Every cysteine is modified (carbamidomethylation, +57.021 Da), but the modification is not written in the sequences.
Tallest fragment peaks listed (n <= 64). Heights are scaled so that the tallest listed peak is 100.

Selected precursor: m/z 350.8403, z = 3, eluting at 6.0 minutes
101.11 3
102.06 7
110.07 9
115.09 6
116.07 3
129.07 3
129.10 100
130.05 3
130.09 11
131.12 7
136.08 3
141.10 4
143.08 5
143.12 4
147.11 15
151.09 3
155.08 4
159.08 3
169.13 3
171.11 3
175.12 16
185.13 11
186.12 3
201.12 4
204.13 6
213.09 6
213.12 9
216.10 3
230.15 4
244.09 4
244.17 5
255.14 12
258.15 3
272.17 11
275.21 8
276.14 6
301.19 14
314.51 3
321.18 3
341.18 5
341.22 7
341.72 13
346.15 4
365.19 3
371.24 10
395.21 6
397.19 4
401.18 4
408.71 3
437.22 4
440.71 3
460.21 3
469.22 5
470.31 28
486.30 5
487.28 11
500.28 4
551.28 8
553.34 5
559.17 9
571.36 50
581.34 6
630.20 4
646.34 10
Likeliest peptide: LGSM(ox)CGKPGK
Match confidence: 99%
Modifications: oxidation on M4; Chemical formula: C42H75N13O14S2; Monoisotopic mass: 1049.4998 Da; Intensity explained: 39%; Cleavages seen: 8 of 9; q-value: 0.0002; Protein: Cysteine proteinase inhibitor (AXG93_3292s1030, A0A176VSA1); Observed mass: 1049.499 Da
Peak identities:
y1-H2O 129.10
y1 147.11
y3 301.19
y1-NH3 130.09
y6 646.34
y2 204.13
y9++ 469.22
y5 486.30
b4-CH4SO 341.18
a3 230.15
y9-CH4SO++ 437.22
y7++ 397.19
a2 143.12
y9-H2O++ 460.21
b2 171.11
y7-CH4SO++ 365.19
y2-H2O 186.12
K immonium 101.11
y8++ 440.71
y8-CH4SO++ 408.71

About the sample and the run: Source organism: Marchantia polymorpha. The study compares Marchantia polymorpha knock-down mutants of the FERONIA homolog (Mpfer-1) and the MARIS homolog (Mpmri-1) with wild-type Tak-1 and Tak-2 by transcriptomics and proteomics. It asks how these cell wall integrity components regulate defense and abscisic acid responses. Recorded for this sample: run type: fraction series; material: thallus with rhizoids; pooled conditions: Tak-1, Tak-2, Mpfer-1, Mpmri-1; extract: strong cation exchange fractionation; fraction: SCX fraction 8. Proteolytic enzyme: trypsin. MS2 spectra: HCD, acquired on Q Exactive Plus.